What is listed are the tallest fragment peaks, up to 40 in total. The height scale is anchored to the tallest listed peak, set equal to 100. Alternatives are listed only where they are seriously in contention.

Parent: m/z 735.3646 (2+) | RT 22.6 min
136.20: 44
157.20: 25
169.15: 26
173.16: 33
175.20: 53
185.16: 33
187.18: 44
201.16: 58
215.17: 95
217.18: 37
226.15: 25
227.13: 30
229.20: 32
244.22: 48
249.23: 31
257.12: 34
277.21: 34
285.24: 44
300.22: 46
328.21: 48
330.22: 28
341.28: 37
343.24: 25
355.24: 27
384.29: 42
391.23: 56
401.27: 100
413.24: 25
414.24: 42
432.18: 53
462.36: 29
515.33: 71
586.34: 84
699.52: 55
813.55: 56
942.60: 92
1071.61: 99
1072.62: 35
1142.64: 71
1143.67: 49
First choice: VDLAEENLANPER (confident, 99%)
Molecular formula: C61H100N18O24; Calculated mass: 1468.7158 Da; Precursor error: -0.8 ppm; Share of listed intensity explained: 54%; Backbone bonds with an ion: 10 of 12; Organism: Apis mellifera; Residues whose order the peaks leave open: V1-D2, P11-E12
Peak identities:
157.20: y1-H2O
175.20: y1
187.18: a2
215.17: b2
300.22: a3
328.21: b3
401.27: y3
515.33: y4
586.34: y5
699.52: y6
813.55: y7
942.60: y8
1071.61: y9
1072.62: y9 M+1
1142.64: y10
1143.67: y10 M+1

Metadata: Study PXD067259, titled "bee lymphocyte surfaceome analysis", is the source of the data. The sample comes from Apis mellifera. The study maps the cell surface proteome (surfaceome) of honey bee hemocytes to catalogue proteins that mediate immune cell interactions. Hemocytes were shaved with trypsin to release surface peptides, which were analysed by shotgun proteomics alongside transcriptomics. Recorded for this sample: material: hemocytes; extract: cell-surface tryptic shaving peptides. The peptides result from digestion with trypsin. Instrument and fragmentation method: Orbitrap Exploris 240, HCD. Expect fragment mass errors of up to 0.5 m/z.